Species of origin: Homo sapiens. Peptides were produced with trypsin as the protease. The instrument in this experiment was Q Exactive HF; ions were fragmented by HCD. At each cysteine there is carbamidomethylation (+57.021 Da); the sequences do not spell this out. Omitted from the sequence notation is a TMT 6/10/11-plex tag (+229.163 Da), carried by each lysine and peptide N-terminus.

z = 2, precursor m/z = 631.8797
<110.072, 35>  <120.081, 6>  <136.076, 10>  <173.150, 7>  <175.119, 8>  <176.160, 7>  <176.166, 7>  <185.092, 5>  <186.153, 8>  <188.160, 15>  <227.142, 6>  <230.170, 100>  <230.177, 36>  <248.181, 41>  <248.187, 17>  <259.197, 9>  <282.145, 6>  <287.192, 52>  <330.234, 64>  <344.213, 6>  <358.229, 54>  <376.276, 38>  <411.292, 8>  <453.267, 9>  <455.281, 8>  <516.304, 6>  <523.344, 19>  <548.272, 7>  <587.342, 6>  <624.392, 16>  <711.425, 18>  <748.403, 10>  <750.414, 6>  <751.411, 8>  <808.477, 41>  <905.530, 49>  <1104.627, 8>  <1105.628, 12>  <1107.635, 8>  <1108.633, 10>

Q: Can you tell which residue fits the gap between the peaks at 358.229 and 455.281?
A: The spacing comes out at 97.052. That corresponds to proline (P), residue mass 97.053.

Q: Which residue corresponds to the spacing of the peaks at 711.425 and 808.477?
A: The gap comes to 97.052. The residue that fits is proline (P), residue mass 97.053.

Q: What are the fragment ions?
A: {"y1 +K": 376.276, "y2 +F": 523.344, "y3 +T": 624.392, "y4 +S": 711.425, "y5 +P": 808.477, "y6 +P": 905.530, "y6^2": 453.267, "b1 +G": 287.192, "b2 +A": 358.229, "b3 +P": 455.281, "a1": 259.197, "a2": 330.234, "int(PS)": 185.092, "int(PPS)": 282.145, "imm. F": 120.081, "tag ion": 230.170}

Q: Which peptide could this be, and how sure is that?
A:
- GAPPSTFK 99%

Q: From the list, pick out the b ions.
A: b1, b2 and b3.

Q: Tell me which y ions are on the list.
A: y1, y2, y3, y4, y5 and y6.

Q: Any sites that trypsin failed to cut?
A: None were missed.